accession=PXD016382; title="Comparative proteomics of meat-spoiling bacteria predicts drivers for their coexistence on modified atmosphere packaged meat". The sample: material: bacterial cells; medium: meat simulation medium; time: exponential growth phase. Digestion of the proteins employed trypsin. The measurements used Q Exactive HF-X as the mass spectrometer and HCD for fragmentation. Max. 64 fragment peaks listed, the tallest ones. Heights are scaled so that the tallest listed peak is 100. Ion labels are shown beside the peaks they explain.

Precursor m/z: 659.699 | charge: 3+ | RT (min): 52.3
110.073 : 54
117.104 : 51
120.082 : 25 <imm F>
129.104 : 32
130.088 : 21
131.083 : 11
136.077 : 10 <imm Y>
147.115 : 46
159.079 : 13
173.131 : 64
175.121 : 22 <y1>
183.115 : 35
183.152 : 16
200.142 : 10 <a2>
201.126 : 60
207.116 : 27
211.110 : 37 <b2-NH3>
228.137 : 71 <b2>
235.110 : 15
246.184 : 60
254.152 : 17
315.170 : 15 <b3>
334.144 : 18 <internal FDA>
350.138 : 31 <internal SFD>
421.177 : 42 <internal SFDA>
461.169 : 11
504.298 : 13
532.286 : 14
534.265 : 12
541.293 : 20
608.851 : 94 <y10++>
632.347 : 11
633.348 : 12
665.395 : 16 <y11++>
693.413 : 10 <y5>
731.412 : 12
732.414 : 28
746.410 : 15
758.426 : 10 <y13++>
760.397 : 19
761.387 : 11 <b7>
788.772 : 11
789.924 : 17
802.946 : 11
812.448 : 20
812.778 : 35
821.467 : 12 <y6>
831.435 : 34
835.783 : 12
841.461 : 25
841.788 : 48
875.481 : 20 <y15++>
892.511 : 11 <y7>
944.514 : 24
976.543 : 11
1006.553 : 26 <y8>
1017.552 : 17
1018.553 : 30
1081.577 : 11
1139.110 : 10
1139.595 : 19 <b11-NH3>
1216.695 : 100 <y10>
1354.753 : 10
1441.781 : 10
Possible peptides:
#1 VQSFDALPINAQNYLKR (0.99)
Chemical formula: C89H141N25O26
Matched intensity: 37%
Measured neutral mass: 1976.075 Da